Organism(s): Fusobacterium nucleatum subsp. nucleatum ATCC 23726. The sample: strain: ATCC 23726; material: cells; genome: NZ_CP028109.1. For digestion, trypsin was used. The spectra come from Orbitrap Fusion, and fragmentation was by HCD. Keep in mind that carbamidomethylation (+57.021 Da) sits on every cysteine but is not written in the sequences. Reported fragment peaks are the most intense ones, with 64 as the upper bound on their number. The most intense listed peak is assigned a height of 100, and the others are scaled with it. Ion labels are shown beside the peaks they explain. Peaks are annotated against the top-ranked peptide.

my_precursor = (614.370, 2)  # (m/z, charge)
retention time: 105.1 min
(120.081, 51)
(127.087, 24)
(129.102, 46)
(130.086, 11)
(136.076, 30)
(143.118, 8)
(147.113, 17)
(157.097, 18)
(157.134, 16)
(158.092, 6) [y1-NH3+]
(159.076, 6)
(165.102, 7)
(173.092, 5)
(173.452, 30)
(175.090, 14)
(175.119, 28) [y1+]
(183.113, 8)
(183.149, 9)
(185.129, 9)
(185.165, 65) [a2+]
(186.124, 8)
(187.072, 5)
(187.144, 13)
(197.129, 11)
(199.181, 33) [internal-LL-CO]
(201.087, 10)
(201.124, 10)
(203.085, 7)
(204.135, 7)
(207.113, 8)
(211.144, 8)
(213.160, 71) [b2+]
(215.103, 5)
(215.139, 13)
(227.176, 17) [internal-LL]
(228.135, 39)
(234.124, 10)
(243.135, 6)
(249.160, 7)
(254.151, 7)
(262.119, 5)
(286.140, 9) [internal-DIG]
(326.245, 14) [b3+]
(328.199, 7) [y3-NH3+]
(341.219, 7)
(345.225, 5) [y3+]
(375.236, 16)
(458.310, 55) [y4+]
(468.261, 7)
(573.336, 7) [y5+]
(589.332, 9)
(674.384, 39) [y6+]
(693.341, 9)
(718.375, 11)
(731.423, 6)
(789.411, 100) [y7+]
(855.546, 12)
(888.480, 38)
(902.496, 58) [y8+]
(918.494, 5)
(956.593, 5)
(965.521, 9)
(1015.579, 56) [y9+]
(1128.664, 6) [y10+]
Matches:
#1 VLLIDTDIGLR 99%
Chemical formula: C55H98N14O17
Matched intensity: 48%
Cleavages seen: 9 of 10
Protein match: Septum site-determining protein MinD (minD, D5RC51)
Position in protein: 35-45
Order taken from the database: G9-L10